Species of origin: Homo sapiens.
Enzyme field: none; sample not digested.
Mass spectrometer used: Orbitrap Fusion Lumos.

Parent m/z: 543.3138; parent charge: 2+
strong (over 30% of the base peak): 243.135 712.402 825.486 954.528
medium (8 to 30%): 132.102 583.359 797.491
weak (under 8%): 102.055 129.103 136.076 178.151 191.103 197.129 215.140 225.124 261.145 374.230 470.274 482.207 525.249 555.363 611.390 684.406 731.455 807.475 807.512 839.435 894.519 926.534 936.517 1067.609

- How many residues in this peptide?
  Length: 9 residues.

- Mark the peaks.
  102.06  E immonium
132.10  y1
243.14  y2-H2O
261.15  y2
374.23  y3
470.27  b4
555.36  a5
583.36  b5
684.41  a6
712.40  b6
797.49  a7
807.48  b7-H2O
825.49  b7
926.53  a8
936.52  b8-H2O
954.53  b8

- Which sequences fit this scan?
  RLAELELEL 0.99

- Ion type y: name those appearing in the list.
  y1, y2 and y3.

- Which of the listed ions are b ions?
  b4, b5, b6, b7 and b8.

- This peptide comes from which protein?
  Disco-interacting protein 2 homolog C (DIP2C, Q9Y2E4), residues 18 to 26.

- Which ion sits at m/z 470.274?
  That's b4 at m/z 470.274, in other words the first 4 residues (RLAE), charge 1+.